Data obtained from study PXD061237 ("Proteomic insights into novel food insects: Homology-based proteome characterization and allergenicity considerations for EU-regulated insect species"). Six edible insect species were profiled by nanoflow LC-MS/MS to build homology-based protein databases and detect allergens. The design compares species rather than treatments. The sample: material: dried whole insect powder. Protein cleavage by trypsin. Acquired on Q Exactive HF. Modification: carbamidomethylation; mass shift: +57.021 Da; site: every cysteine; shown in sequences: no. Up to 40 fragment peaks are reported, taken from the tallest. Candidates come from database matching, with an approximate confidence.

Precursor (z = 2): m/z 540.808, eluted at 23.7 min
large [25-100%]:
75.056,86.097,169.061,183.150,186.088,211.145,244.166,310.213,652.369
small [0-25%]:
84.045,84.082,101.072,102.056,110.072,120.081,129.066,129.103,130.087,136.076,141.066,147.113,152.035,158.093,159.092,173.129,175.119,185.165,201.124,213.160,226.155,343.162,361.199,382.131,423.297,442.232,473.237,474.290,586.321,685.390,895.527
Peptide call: GQPLVLGGDPK
ID confidence: possible
Not ruled out: GQPIVLGGDPK (possible)
The I/L forms fit the peaks equally well.
Fragment matches, taking the likeliest candidate:
m/z 147.11: y1
m/z 244.17: y2
m/z 473.24: y5
m/z 586.32: y6
m/z 685.39: y7
m/z 895.53: y9
m/z 186.09: b2
m/z 129.10: y1-H2O
m/z 130.09: y1-NH3
m/z 226.16: y2-H2O
m/z 169.06: b2-NH3
m/z 158.09: a2
m/z 183.15: int(PL-CO)
m/z 185.17: int(LV-CO)
m/z 211.15: int(PL)
m/z 213.16: int(LV)
m/z 310.21: int(PLV)
m/z 343.16: int(LGGD)
m/z 423.30: int(PLVL)
m/z 84.05: Imm-Q-NH3
m/z 84.08: Imm-K-NH3
m/z 86.10: Imm-L/I
m/z 101.07: Imm-Q